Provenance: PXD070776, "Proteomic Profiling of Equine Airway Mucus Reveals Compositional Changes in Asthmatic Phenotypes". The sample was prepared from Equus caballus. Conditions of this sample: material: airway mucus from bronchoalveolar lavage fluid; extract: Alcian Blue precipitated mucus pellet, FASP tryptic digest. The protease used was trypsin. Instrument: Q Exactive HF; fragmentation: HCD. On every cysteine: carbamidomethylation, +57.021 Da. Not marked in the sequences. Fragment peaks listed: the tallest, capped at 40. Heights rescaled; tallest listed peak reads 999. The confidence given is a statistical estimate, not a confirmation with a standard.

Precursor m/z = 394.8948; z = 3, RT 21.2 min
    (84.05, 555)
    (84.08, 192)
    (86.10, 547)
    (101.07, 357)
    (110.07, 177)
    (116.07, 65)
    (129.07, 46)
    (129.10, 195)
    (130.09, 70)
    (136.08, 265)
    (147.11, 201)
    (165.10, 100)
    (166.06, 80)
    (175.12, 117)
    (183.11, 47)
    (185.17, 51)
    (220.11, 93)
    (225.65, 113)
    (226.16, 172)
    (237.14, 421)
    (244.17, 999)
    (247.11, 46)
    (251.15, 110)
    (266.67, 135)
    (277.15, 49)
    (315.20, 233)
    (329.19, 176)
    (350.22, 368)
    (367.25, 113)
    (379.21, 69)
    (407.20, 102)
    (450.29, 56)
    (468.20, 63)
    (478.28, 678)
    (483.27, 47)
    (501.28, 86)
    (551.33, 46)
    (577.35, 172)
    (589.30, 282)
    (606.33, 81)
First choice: VHLQVQYAPK
Probability: 99%
Precursor mass error: +5.8 ppm | Bond coverage: 7 of 9 | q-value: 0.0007 | Source protein: Sialoadhesin (SIGLEC1, F7CN95) | Residues: 230-239 | Taxon: Equus caballus
Annotation:
- 84.05: imm Q-NH3
- 84.08: imm K-NH3
- 86.10: imm L/I
- 101.07: imm Q
- 110.07: imm H
- 129.10: y1-H2O
- 130.09: y1-NH3
- 136.08: imm Y
- 147.11: y1
- 226.16: y2-H2O
- 237.14: b2
- 244.17: y2
- 251.15: internal-HL
- 315.20: y3
- 350.22: b3
- 379.21: internal-HLQ
- 450.29: a4
- 478.28: b4
- 577.35: b5
- 589.30: y5-NH3
- 606.33: y5